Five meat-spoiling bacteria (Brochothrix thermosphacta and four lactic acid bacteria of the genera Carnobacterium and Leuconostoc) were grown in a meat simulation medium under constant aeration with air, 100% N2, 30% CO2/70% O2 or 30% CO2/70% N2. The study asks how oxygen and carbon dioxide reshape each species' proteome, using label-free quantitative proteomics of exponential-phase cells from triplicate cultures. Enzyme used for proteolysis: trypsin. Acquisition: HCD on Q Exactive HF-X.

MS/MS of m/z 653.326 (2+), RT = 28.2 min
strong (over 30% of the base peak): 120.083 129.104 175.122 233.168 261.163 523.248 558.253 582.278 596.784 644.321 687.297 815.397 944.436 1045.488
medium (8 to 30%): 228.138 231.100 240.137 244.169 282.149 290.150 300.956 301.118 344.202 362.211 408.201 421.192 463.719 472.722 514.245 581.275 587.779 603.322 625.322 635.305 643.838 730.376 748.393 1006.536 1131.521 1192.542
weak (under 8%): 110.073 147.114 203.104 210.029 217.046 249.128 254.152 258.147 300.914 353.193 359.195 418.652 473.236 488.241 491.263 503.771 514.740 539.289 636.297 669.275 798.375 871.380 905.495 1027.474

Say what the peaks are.
110.073: imm. H
120.083: imm. F
175.122: y1
203.104: int. TE-CO
231.100: int. TE
233.168: a2
240.137: int. EK-H2O
249.128: int. FT
258.147: int. EK
261.163: b2
290.150: y2
344.202: b3-H2O
359.195: int. TEK
362.211: b3
408.201: y6++
421.192: y3
463.719: y7-H2O++
472.722: y7++
488.241: int. TEKE
514.245: y8-H2O++
523.248: y8++
558.253: y4
587.779: y9-H2O++
596.784: y9++
644.321: p-H2O++
687.297: y5
748.393: b6
815.397: y6
944.436: y7
1027.474: y8-H2O
1045.488: y8
1131.521: b9

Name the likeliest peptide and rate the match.
  LFTEKEHMDR (prob. 99%)

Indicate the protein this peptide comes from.
D-alanine aminotransferase (dat, A0A1D2L7U6, Brochothrix thermosphacta), residues 41 to 50.

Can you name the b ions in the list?
b2, b3, b6 and b9.

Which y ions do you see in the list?
y1, y2, y3, y4, y5, y6, y7, y8 and y9.

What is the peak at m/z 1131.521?
mz=1131.521; ion=b9; description=the first 9 residues (LFTEKEHMD), charge 1+